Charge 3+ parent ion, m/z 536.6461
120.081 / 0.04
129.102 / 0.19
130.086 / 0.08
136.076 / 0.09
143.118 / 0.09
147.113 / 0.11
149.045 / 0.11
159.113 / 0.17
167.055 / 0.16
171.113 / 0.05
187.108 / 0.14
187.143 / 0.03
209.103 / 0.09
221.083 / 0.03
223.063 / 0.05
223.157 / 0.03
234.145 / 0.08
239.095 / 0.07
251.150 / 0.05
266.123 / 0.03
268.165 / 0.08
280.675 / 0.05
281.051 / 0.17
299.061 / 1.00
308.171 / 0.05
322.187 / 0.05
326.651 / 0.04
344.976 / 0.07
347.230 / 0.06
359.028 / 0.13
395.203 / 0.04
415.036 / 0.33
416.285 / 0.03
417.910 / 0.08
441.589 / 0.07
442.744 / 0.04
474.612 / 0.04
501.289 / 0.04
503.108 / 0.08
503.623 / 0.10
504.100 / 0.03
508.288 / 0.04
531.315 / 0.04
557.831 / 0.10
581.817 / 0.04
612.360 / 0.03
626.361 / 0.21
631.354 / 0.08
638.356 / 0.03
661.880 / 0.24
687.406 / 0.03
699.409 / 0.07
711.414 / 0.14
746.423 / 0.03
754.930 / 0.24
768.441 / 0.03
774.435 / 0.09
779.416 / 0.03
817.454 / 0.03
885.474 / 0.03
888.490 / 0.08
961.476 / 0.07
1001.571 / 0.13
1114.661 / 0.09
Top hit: VSVAHLLAARQDLSK, 0.99
Chemical formula: C70H122N22O21
Theoretical neutral mass: 1606.9155 Da
Precursor error: +0.6 ppm
Share of listed intensity explained: 43%
Cleavages seen: 11 of 14
Protein match: Protein FAM98A (Fam98a, Q3TJZ6)
Protein positions: 263-277
Precursor neutral mass: 1606.916 Da
Order taken from the database: A9-D12
Fragment assignments: 147.113 -> y1 | 234.145 -> y2 | 347.230 -> y3 | 817.454 -> y7 | 888.490 -> y8 | 1001.571 -> y9 | 501.289 -> y9 2+ | 1114.661 -> y10 | 557.831 -> y10 2+ | 626.361 -> y11 2+ | 661.880 -> y12 2+ | 441.589 -> y12 3+ | 711.414 -> y13 2+ | 474.612 -> y13 3+ | 754.930 -> y14 2+ | 503.623 -> y14 3+ | 187.108 -> b2 | 631.354 -> b12 2+ | 129.102 -> y1-H2O | 130.086 -> y1-NH3 | 268.165 -> b3-H2O | 159.113 -> a2 | 308.171 -> int(VAH) | 322.187 -> int(AHL) | 395.203 -> int(SVAH)
Further peaks fit a co-eluting peptide: GLQSGVDIGVK (2+, m/z 536.80): 171.113 -> b2 | 416.285 -> y4 | 531.315 -> y5 | 687.406 -> y7 | 774.435 -> y8

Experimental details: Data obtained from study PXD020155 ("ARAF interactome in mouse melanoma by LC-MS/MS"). The sample material stems from Mus musculus. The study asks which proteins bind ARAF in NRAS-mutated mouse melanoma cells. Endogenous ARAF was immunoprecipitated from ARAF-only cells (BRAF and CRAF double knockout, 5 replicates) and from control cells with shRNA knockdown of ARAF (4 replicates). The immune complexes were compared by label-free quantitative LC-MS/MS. For digestion, trypsin was used. Note that the data were acquired on Q Exactive HF-X with HCD fragmentation.